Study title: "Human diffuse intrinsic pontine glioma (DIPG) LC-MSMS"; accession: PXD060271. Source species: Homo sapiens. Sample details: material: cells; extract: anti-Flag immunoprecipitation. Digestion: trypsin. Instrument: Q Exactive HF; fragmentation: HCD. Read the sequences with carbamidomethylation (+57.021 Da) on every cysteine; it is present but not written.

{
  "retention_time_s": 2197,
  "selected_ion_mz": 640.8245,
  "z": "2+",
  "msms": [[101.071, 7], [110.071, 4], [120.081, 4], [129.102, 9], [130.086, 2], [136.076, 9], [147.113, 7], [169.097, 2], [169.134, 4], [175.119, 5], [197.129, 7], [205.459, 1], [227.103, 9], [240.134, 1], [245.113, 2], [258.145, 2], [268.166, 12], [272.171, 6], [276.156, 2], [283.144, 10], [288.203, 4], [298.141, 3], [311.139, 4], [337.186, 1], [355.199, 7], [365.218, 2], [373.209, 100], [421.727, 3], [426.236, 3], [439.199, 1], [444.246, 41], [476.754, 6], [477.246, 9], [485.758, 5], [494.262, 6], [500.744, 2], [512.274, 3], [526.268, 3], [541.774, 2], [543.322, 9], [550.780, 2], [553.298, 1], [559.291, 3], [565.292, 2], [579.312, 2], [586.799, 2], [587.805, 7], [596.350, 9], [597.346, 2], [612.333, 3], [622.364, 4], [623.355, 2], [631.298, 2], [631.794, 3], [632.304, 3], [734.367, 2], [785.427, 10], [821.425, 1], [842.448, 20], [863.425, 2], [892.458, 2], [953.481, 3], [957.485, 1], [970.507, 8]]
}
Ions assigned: [(842.448, "y8"), (283.144, "a2"), (785.427, "y7"), (136.076, "Y immonium"), (477.246, "y9-NH3 2+"), (970.507, "y9"), (101.071, "Q immonium"), (272.171, "y2"), (476.754, "y9-H2O 2+"), (175.119, "y1"), (485.758, "y9 2+"), (120.081, "F immonium"), (311.139, "b2"), (953.481, "y9-NH3"), (421.727, "y8 2+"), (632.304, "precursor-NH3 2+"), (559.291, "y10 2+"), (550.780, "y10-NH3 2+"), (439.199, "b3")]
Call: YFQGPSSNKPR, 0.99
Bond coverage: 6 of 10; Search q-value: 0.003; Source protein: DNA replication licensing factor MCM7 (MCM7, P33993); Protein positions: 137-147; Specificity: one end was not made by the enzyme; Stretches of unproven order: P5-K9